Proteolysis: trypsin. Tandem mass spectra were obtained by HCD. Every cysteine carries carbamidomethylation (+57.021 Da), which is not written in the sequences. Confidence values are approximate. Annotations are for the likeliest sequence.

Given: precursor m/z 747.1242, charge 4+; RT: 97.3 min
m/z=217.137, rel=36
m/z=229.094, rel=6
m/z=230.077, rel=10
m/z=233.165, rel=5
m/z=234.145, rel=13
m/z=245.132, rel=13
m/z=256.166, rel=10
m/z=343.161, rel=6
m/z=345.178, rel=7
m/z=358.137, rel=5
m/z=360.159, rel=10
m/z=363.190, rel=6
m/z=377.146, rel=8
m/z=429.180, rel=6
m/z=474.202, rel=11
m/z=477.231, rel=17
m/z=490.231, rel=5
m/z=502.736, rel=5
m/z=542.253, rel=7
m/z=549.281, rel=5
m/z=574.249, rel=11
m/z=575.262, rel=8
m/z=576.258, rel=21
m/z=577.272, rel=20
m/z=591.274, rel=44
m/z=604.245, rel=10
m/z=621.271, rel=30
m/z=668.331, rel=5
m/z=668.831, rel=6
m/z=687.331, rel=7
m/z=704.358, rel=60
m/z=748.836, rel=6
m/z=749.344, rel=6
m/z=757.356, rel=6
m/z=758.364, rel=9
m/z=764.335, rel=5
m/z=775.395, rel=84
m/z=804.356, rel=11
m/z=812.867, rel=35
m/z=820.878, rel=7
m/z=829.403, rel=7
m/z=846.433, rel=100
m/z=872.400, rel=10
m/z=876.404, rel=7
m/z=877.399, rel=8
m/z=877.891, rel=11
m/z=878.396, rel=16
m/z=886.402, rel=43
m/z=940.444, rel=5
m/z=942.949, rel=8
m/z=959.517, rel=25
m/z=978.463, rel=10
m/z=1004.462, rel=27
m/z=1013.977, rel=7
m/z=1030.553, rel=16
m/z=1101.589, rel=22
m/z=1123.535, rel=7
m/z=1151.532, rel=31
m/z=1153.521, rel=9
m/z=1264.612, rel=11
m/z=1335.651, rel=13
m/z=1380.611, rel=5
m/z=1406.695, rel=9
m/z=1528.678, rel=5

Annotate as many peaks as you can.
234.145,y2+ +SK
363.190,y3+ +E
477.231,y4+ +N
591.274,y5+ +N
704.358,y6+ +L
775.395,y7+ +A
846.433,y8+ +A
959.517,y9+ +I
1030.553,y10+ +A
1101.589,y11+ +A
245.132,b2+ +ML
360.159,b3+ +D
474.202,b4+ +N
621.271,b5+ +F
748.836,b13++
812.867,b14++ +Q
886.402,b15++ +F
942.949,b16++ +I
978.463,b17++ +A
1013.977,b18++ +A
345.178,y3-H2O+
574.249,y5-NH3+
687.331,y6-NH3+
758.364,y7-NH3+
829.403,y8-NH3+
604.245,b5-NH3+
804.356,b14-NH3++
877.399,b15-H2O++
877.891,b15-NH3++
217.137,a2+
229.094,int. NN
230.077,int. DN
256.166,int. IAA
343.161,int. LDN
358.137,int. NNE
377.146,int. DNF
490.231,int. LDNF
575.262,int. PMAQF
577.272,int. PDNLH
749.344,b13++ iso1
878.396,b15-NH3++ iso1

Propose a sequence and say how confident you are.
MLDNFPDNLHPMAQFIAAIAALNNESK (0.99)